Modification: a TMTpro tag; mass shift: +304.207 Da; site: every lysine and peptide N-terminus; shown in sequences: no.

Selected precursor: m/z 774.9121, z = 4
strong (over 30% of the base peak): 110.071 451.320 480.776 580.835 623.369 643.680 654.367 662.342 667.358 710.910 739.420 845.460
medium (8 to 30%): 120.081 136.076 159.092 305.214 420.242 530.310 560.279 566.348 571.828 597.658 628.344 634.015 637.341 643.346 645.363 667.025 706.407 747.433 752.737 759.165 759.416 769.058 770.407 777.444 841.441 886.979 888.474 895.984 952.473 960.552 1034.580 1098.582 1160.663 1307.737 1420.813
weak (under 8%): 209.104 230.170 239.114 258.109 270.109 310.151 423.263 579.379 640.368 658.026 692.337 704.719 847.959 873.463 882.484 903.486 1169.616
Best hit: RLAAEDVTFIGPDTHAIQAM(+31.99)GDK (confidence 0.85); alternatively something unlisted (confidence 0.15)
Mass error: -0.4 ppm; Matched intensity: 68%; Protein: Propionyl-CoA carboxylase alpha chain, mitochondrial (Pcca, Q91ZA3); Protein positions: 151-173; Species: Mus musculus; Order taken from the database: R1-E5, P12-D13, Q18-M20
Explained peaks: 451.320 y1 | 566.348 y2 | 623.369 y3 | 1098.582 y7 | 1169.616 y8 | 423.263 b5++ | 960.552 b6 | 480.776 b6++ | 530.310 b7++ | 1160.663 b8 | 580.835 b8++ | 1307.737 b9 | 654.367 b9++ | 1420.813 b10 | 710.910 b10++ | 739.420 b11++ | 845.460 b13++ | 895.984 b14++ | 643.346 b15+++ | 667.025 b16+++ | 704.719 b17+++ | 571.828 b8-H2O++ | 645.363 b9-H2O++ | 886.979 b14-H2O++ | 770.407 prec-H2O++++ | 209.104 HA internal | 239.114 TH internal | 270.109 GPD internal | 310.151 THA internal | 110.071 immonium H | 120.081 immonium F | 305.214 intact tag | 643.680 b15+++ 13C | 667.358 b16+++ 13C

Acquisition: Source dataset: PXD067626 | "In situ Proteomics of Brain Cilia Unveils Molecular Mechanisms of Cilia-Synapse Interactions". The biological material was derived from Mus musculus. The sample: extract: streptavidin-enriched biotinylated proteins; fraction: fraction 4. The protease used was trypsin. The experiment used HCD for fragmentation.